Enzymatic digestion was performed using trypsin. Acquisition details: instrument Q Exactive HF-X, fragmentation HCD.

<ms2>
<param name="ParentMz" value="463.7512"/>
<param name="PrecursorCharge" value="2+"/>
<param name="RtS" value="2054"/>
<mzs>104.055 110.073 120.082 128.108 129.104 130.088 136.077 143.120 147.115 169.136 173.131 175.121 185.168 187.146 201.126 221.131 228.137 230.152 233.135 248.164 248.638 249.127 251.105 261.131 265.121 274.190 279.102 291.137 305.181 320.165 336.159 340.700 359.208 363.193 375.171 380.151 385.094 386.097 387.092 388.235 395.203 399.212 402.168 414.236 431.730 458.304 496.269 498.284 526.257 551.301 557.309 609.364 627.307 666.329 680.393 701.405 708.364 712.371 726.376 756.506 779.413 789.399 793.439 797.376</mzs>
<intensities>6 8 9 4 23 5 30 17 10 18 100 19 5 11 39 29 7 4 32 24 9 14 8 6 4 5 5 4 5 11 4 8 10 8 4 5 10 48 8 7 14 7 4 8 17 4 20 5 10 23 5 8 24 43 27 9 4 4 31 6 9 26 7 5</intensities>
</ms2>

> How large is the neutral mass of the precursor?
The m/z less the proton mass (1.00728), all multiplied by 2, is 925.488 Da.

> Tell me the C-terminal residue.
Lysine [K].

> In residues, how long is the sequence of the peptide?
A total of 8 residues.

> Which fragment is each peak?
y1 (147.115); y2 (248.164); y3 (363.193); y4 (526.257); y5 (627.307); y6 (726.376); b2 (201.126); y1-18 (129.104); y1-17 (130.088); y2-18 (230.152); y6-18 (708.364); a2 (173.131); internal TYD (380.151); imm Y (136.077)

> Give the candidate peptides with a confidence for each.
SLVTYDTK - 99%
Likely also present: M(ox)LDYNVR, charge 2, m/z 463.73; its peaks: y1 (175.121); b2 (261.131); y2 (274.190); y3 (388.235); y4 (551.301); y5 (666.329); y6 (779.413)